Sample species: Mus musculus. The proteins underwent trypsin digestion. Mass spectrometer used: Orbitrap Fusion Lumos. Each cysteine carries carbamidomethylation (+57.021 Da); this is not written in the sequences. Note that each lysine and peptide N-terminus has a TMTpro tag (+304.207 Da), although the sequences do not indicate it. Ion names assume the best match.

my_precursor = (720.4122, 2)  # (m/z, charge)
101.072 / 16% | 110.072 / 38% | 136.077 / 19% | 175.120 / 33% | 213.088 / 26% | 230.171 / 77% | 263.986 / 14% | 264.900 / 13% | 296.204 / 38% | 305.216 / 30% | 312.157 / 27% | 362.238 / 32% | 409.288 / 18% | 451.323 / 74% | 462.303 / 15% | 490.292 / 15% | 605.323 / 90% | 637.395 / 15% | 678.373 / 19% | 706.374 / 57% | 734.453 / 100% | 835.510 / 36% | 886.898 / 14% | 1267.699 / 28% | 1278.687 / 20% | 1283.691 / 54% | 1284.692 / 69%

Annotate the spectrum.
mz,ion
101.072,imm Q
305.216,whole tag
362.238,b1
451.323,y1
462.303,a2
490.292,b2
605.323,b3
637.395,y2
678.373,a4
706.374,b4
734.453,y3
835.510,y4

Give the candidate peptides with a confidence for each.
GQDTPWK (prob. 99%)

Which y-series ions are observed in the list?
y1, y2, y3 and y4.

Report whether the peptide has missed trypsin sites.
There are none.